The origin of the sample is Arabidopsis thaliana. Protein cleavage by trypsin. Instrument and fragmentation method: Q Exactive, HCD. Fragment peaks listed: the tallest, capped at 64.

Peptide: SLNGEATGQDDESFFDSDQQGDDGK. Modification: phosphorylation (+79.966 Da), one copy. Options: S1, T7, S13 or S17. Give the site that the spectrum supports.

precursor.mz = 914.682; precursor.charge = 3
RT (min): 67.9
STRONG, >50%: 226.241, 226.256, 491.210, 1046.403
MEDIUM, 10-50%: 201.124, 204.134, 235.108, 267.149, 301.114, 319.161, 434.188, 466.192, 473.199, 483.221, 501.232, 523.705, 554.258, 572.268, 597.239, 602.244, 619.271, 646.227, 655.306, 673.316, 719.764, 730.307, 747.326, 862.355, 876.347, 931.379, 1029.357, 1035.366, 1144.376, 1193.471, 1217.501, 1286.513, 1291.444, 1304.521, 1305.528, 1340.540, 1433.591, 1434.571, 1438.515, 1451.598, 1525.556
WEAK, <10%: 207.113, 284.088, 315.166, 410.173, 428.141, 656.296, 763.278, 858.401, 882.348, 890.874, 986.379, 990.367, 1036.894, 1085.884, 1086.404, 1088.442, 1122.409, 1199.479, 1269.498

Site = S17; peptide = SLNGEATGQDDESFFDS[Phospho]DQQGDDGK. Modification at S17 explains y11++ at 646.227, y10 at 1144.376 and y11 at 1291.444; modification at S13 does not. Ion evidence (y11++ at 646.227, y10 at 1144.376 and y11 at 1291.444) fits S17, not T7. A modification at S17 accounts for y11++ at 646.227, y10 at 1144.376 and y11 at 1291.444, whereas one at S1 does not.

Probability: 99%
Fragment ions: 201.124: b2; 204.134: y2; 207.113: internal SF-CO; 235.108: internal SF; 301.114: internal NGE; 315.166: b3; 319.161: y3; 410.173: internal FFD; 434.188: y4; 466.192: y9-H3PO4++; 473.199: y5-H2O; 483.221: b5-H2O; 491.210: y5; 501.232: b5; 523.705: y10-H3PO4++; 554.258: b6-H2O; 572.268: b6; 597.239: y11-H3PO4++; 602.244: y6-NH3; 619.271: y6; 646.227: y11++; 655.306: b7-H2O; 656.296: b7-NH3; 673.316: b7; 719.764: y12++; 730.307: y7-NH3; 747.326: y7; 763.278: y13++; 858.401: b9; 862.355: y8; 931.379: y9-H3PO4; 986.379: y18-H3PO4++; 1029.357: y9; 1035.366: y18++; 1036.894: y19-H3PO4++; 1046.403: y10-H3PO4; 1085.884: y19++; 1088.442: b11; 1144.376: y10; 1193.471: y11-H3PO4; 1199.479: b12-H2O; 1217.501: b12; 1286.513: b13-H2O; 1291.444: y11; 1304.521: b13; 1305.528: b13 isotope; 1340.540: y12-H3PO4; 1433.591: b14-H2O; 1434.571: b14-NH3; 1438.515: y12; 1451.598: b14; 1525.556: y13